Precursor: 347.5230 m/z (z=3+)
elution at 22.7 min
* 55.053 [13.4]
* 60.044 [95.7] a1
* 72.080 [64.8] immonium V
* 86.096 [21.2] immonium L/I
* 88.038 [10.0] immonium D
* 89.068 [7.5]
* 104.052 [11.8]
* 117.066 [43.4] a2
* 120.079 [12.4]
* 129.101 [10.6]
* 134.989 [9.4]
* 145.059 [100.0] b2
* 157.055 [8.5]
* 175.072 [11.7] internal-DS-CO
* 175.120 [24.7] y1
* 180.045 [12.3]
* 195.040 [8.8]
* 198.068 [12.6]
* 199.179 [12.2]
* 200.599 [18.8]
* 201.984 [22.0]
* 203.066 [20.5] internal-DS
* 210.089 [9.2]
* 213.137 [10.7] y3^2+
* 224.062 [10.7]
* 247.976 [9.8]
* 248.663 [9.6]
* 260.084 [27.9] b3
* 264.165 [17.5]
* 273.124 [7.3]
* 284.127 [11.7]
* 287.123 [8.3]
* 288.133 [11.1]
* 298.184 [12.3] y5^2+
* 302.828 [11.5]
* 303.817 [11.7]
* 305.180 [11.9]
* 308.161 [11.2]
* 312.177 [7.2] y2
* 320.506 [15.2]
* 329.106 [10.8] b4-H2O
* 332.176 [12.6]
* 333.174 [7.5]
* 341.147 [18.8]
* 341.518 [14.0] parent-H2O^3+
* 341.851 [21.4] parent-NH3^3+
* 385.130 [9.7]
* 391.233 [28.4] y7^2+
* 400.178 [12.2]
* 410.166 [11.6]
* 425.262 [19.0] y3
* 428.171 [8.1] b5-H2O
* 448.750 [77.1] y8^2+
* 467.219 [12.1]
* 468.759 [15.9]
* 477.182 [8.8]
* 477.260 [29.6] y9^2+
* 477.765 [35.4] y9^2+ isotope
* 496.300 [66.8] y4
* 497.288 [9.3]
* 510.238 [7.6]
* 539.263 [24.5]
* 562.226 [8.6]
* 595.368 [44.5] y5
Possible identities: {"SGDSVVALHR": 0.99}
PTMs: none | Calculated monoisotopic mass: 1039.5411 Da | Matched intensity: 63% | From protein: Pyruvate kinase (L484_002343, W9RZ26) | Neutral mass: 1039.547 Da

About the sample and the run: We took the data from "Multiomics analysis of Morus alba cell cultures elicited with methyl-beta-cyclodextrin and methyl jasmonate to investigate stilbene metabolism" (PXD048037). Organism(s): Morus alba. Recorded for this sample: material: suspension culture cells; extract: total protein, phenol extraction, tryptic digest. The peptides come from proteins digested with trypsin. Acquisition details: instrument 6550 iFunnel Q-TOF LC/MS, fragmentation CID.